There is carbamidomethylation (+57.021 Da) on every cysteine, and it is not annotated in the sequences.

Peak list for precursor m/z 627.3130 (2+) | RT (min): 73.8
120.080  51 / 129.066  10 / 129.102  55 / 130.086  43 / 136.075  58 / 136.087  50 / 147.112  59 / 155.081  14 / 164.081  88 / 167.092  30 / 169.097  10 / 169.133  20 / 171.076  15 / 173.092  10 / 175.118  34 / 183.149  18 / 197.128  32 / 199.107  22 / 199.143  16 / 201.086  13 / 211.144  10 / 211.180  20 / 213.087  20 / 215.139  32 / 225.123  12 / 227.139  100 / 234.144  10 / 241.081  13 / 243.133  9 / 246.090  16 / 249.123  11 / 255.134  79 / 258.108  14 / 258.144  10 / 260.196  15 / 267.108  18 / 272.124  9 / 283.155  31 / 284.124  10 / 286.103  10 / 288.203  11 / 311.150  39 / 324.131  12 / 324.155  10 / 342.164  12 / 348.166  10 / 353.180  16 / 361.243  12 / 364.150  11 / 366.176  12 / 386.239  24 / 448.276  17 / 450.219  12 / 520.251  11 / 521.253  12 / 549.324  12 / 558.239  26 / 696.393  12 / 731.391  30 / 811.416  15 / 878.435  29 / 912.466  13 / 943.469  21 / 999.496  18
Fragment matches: 120.080 is F immonium, 129.102 is y1-H2O, 130.086 is y1-NH3, 136.087 is a1, 147.112 is y1, 164.081 is b1, 258.144 is y2-H2O, 283.155 is a2, 311.150 is b2, 450.219 is y4, 521.253 is y5, 731.391 is y7, 943.469 is y9
Putative peptide: [Delta:H(2)C(2)]-HFPDPLASSEK
Probability correct: 85%
Bonds covered: 6 of 10; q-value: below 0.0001; From protein: Protein Niban 1 (NIBAN1, Q9BZQ8); Taxon: Homo sapiens; Measured neutral mass: 1252.611 Da; Stretches of unproven order: P3-D4, P5-L6, S8-E10

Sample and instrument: Species: Homo sapiens. Sample conditions: strain: OCI-AML5; material: cells. enzyme=trypsin. Which instrument and fragmentation? Q Exactive HF and HCD.